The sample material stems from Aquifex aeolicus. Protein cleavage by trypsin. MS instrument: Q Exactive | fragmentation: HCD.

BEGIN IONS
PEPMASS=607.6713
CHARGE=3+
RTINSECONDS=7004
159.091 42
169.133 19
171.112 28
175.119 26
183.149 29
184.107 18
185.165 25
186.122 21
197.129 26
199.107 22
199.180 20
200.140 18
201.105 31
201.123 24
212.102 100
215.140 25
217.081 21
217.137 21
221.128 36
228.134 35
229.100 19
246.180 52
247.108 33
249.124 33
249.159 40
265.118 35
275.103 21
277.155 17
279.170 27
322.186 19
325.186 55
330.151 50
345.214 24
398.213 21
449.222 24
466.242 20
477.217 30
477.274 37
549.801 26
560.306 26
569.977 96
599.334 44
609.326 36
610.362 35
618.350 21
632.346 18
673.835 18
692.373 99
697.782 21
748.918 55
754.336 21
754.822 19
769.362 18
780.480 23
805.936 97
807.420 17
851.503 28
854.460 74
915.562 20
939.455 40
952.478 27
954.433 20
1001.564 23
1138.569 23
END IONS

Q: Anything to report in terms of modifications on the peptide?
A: None.

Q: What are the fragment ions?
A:
m/z 246.180: y(2)
m/z 560.306: y(5)
m/z 549.801: y(10)^2+
m/z 599.334: y(11)^2+
m/z 692.373: y(12)^2+
m/z 748.918: y(13)^2+
m/z 805.936: y(14)^2+
m/z 854.460: y(15)^2+
m/z 569.977: y(15)^3+
m/z 325.186: b(3)
m/z 183.149: a(2)
m/z 159.091: W immonium

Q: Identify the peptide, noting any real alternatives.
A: IPNLWVVRPADANEVK
P(correct): 0.99